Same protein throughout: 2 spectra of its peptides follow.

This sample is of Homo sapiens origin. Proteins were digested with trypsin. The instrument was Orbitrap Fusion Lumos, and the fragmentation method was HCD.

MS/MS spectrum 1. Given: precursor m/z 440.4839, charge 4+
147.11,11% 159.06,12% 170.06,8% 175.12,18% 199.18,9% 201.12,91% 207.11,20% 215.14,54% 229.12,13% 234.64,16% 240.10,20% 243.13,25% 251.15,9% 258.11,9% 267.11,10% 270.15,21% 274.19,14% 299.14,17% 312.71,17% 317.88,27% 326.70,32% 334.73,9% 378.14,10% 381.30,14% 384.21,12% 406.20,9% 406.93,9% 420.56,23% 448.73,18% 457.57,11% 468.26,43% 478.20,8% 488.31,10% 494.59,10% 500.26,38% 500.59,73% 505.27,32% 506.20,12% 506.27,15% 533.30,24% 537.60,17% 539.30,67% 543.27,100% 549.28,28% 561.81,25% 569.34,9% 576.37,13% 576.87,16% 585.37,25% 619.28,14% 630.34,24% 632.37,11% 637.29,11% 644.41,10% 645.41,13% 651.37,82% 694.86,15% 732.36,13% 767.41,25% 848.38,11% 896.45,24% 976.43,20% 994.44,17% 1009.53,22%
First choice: LEQEHLLEDIAH[+57.0215]VR
Assignment confidence: 0.90
Alternatives: n/a
What each peak is:
mz,ion
175.12,y1
201.12,int DI-CO
215.14,a2
229.12,int DI
234.64,y3(2+)
240.10,int EQ-H2O
243.13,b2
251.15,int HL
258.11,int EQ
267.11,int EH
270.15,y4(2+)
274.19,y2
326.70,y5(2+)
384.21,y6(2+)
420.56,y10(3+)
448.73,y7(2+)
468.26,y3
505.27,y8(2+)
506.27,y12(3+)
539.30,y4
549.28,y13(3+)
561.81,y9(2+)
619.28,b5-H2O
630.34,y10(2+)
637.29,b5
694.86,y11(2+)
732.36,b6-H2O
767.41,y6
896.45,y7
1009.53,y8

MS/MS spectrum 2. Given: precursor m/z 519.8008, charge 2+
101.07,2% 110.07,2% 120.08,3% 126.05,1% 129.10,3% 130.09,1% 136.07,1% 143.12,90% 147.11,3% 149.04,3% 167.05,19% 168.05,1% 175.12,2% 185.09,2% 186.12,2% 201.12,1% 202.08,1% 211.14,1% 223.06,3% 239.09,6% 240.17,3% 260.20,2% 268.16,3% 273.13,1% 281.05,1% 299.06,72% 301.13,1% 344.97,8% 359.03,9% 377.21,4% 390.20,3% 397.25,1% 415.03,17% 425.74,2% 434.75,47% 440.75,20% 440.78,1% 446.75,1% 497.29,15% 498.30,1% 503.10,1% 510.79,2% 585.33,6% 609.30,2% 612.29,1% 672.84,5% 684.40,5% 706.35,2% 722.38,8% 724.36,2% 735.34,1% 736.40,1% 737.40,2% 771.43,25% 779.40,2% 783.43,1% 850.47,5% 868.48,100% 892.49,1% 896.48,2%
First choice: [+57.0215]-IPSVSTHIK
Assignment confidence: 0.85
Alternatives: n/a
What each peak is:
mz,ion
110.07,imm H
129.10,y1-H2O
130.09,y1-NH3
143.12,a1
147.11,y1
185.09,int PS
240.17,a2
260.20,y2
268.16,b2
377.21,y7-H2O(2+)
390.20,b7(2+)
397.25,y3
425.74,y8-H2O(2+)
434.75,y8(2+)
446.75,b8(2+)
498.30,y4
510.79,parent-H2O(2+)
585.33,y5
609.30,int PSVSTH
684.40,y6
771.43,y7
779.40,b7
850.47,y8-H2O
868.48,y8
892.49,b8

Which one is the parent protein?
Neurofilament heavy polypeptide (NEFH, P12036).

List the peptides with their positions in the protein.
LEQEHLLEDIAHVR (169-182), IPSVSTHIK (429-437).

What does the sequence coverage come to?
23 of 1020 residues; coverage 2%.